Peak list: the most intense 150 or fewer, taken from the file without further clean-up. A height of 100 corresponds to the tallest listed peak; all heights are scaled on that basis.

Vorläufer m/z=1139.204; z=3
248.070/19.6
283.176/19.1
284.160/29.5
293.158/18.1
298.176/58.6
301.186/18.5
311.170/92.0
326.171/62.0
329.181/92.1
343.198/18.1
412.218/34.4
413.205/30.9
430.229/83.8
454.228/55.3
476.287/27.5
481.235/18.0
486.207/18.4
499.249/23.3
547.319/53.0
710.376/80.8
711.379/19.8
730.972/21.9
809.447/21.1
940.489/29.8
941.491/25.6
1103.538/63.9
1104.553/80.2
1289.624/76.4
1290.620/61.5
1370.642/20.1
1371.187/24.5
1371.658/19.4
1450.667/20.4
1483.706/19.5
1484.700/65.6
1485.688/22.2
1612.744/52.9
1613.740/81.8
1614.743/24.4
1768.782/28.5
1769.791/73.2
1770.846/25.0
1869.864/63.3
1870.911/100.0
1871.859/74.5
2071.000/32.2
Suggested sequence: NTLTSC(cam)PDIQSESITGVEGHWYMVYASTLR, high
Calculated mass: 3414.5860 Da
Intensity explained: 64%
Cleavages seen: 12 of 29
Measured neutral mass: 3414.590 Da
Order not fixed by the main ion series: N1-L3, S5-I14, T15-V17, G19-H20, S27-R30
Marked peaks: b3 329.181, b3-H2O 311.170, b4 430.229, y13 iso1 1613.740, y6 710.376, y10 1289.624, y26-H2O^2 1484.700, y9 1103.538, y16 1869.864, int(PDI) 326.171, y10 iso1 1290.620, int(PDIQ) 454.228, y5 547.319, y13 1612.744, b4-H2O 412.218, b4-NH3 413.205, y8 940.489, y4 476.287, y8 iso1 941.491, y13 iso2 1614.743, b5-H2O 499.249, y7 809.447, y6 iso1 711.379, int(SC(cam)) 248.070, y12 1483.706, a3 301.186

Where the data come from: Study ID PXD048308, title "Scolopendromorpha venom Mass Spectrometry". Conditions of this sample: organism: Hemiscolopendra marginata; material: whole venom; extract: tryptic digest with spiked E. coli protein standards. Protease used: trypsin. Tandem mass spectra were obtained on Q Exactive HF.